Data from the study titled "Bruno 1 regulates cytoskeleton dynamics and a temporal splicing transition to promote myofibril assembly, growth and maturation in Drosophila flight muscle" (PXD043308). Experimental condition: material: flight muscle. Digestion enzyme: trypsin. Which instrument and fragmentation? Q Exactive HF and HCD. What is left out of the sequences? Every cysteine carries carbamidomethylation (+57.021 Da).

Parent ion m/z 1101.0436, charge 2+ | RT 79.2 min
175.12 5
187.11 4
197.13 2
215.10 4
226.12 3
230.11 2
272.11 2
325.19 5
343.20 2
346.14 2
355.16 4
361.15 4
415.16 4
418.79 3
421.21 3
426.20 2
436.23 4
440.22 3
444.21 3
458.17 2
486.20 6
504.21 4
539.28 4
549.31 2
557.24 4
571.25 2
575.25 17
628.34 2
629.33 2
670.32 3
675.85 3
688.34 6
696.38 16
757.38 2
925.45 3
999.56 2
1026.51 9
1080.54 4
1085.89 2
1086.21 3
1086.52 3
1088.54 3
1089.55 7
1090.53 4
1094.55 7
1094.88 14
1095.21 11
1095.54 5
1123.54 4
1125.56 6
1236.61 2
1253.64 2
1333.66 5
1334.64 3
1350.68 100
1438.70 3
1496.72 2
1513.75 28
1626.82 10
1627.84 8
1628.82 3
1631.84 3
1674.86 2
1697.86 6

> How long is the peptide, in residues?
The peptide has 19 residues.

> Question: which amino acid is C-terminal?
That is arginine (R).

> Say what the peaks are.
  175.12 y1 +R
  436.23 y3 +NF
  549.31 y4 +L
  696.38 y5 +F
  925.45 y7 +ND
  1026.51 y8 +T
  1125.56 y9 +V
  1253.64 y10 +Q
  1350.68 y11 +P
  675.85 y11++
  1513.75 y12 +Y
  757.38 y12++
  1626.82 y13 +L
  1697.86 y14 +A
  215.10 b2 +DV
  346.14 b3 +M
  504.21 b5 +SA
  575.25 b6 +A
  688.34 b7 +L
  1236.61 y10-NH3
  1333.66 y11-NH3
  1496.72 y12-NH3
  415.16 b4-H2O
  486.20 b5-H2O
  557.24 b6-H2O
  670.32 b7-H2O
  187.11 a2
  226.12 int PQ
  230.11 int SAA
  325.19 int PQV
  343.20 int SAAL
  361.15 int MSAA

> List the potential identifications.
DVMSAALYPQVTNDFLNFR - 99%